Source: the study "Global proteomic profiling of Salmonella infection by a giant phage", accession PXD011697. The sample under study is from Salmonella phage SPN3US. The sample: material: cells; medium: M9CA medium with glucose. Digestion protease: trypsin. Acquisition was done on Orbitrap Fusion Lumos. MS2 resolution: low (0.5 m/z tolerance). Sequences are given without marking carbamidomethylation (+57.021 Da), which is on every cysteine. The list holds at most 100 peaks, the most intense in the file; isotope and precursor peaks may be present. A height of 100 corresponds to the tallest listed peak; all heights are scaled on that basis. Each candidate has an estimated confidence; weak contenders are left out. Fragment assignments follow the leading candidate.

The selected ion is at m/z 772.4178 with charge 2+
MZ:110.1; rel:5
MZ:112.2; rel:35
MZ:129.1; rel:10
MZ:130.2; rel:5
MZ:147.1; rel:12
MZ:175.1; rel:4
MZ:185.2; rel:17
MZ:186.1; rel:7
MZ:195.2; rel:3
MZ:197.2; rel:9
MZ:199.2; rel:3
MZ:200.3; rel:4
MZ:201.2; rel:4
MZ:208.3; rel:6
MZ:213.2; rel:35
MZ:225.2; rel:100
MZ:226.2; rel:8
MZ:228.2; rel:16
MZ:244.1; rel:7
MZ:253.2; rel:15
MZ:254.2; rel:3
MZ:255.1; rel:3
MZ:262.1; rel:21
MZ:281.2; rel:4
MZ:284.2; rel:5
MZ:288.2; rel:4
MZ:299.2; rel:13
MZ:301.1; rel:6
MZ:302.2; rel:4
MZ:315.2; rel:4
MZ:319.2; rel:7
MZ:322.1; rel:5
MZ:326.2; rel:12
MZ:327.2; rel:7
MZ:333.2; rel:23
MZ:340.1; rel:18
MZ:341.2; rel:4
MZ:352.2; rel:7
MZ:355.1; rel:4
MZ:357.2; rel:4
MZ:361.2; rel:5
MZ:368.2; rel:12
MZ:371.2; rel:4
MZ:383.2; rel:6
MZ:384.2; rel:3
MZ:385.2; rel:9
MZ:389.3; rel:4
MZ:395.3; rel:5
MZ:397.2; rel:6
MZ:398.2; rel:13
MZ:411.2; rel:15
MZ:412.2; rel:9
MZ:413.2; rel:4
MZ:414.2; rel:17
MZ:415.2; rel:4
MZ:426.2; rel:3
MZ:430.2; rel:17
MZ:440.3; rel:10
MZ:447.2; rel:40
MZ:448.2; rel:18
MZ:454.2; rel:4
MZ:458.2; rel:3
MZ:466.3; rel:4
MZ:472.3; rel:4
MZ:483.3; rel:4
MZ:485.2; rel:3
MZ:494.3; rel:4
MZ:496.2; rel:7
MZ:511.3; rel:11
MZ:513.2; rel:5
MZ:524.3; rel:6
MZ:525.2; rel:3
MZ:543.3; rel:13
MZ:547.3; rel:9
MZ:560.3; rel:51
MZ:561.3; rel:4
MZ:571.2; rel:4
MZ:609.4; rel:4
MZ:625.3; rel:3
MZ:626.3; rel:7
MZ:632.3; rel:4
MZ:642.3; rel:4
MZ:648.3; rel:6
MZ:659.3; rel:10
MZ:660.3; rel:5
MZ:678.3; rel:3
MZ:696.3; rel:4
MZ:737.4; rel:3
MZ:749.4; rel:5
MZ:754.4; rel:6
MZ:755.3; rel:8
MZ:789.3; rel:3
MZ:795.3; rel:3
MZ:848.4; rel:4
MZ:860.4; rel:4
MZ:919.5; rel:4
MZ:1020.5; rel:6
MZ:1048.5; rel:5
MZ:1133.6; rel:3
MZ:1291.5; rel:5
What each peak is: 147.1 (y1+ +K), 319.2 (y3+ +TA), 547.3 (y5+ +VE), 789.3 (y7+ +EI), 860.4 (y8+ +A), 1048.5 (y10+ +ST), 1291.5 (y12+ +DQ), 253.2 (b2+ +[Delta:H(2)C(2)]-LI), 368.2 (b3+ +D), 496.2 (b4+ +Q), 755.3 (b7+ +STA), 129.1 (y1-H2O+), 301.1 (y3-H2O+), 430.2 (y4-H2O+), 642.3 (y6-H2O+), 737.4 (b7-H2O+), 112.2 (a1+), 225.2 (a2+), 340.1 (a3+)
Assignment: [Delta:H(2)C(2)]-LIDQSTAEIVETAK (fairly confident)
PTMs: an acetaldehyde adduct on the N-terminus
Error: +4.5 ppm
Intensity explained: 31%
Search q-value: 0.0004
Order taken from the database: L1-I2, S5-T6, E8-I9, V10-E11, T12-A13